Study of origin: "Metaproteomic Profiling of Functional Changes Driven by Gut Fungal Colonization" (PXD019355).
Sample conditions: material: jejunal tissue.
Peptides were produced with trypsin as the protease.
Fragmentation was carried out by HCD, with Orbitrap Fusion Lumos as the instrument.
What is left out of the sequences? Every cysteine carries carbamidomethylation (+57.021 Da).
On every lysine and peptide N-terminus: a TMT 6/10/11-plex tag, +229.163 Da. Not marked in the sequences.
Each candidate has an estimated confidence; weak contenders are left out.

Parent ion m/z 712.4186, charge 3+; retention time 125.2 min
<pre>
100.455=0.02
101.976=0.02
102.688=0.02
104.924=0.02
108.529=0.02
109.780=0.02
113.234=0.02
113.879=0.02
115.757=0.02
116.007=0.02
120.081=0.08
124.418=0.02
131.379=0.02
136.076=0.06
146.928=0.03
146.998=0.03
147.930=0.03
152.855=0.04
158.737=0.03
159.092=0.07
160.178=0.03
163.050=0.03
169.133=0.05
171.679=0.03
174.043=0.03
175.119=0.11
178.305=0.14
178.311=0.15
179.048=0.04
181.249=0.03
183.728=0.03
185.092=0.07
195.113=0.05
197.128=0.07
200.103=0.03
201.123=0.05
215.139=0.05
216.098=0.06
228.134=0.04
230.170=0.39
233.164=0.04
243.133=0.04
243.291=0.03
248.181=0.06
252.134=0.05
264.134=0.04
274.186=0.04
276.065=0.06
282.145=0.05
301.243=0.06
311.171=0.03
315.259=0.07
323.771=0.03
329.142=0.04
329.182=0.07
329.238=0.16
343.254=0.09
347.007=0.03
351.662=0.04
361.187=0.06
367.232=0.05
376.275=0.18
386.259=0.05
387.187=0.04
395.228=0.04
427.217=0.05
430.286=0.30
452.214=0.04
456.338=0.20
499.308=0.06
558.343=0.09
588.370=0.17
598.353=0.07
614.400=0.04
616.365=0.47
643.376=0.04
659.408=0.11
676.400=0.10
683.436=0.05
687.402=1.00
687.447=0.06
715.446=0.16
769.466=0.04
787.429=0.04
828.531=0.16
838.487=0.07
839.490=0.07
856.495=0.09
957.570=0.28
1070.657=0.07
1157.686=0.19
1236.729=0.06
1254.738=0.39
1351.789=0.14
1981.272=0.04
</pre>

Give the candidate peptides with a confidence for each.
1. VTWAPPPSIELTNLLVR	confident, 99%

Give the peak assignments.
{"687.402": "b_4", "616.365": "b_3", "1254.738": "y_11", "230.170": "whole tag", "430.286": "b_2", "957.570": "y_8", "1157.686": "y_10", "588.370": "a_3", "329.238": "b_1", "715.446": "y_6", "828.531": "y_7", "1351.789": "y_12", "175.119": "y_1", "659.408": "a_4", "676.400": "y_12++", "197.128": "internal-LT-H2O", "329.182": "internal-LTN", "598.353": "b_3-H2O", "185.092": "internal-PS", "159.092": "W immonium", "1070.657": "y_9", "1236.729": "y_11-H2O", "216.098": "internal-TN", "301.243": "a_1", "427.217": "internal-PSIE", "215.139": "internal-LT", "201.123": "internal-SI", "195.113": "internal-PP", "282.145": "internal-PPS", "395.228": "internal-PPSI", "228.134": "internal-NL", "614.400": "y_5", "274.186": "y_2", "243.133": "internal-IE", "264.134": "internal-PPS-H2O", "311.171": "internal-LTN-H2O"}

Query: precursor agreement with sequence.
Theoretical m/z = 712.4190, thus error = -0.6 ppm.

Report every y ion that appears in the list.
y1, y2, y5, y6, y7, y8, y9, y10, y11 and y12.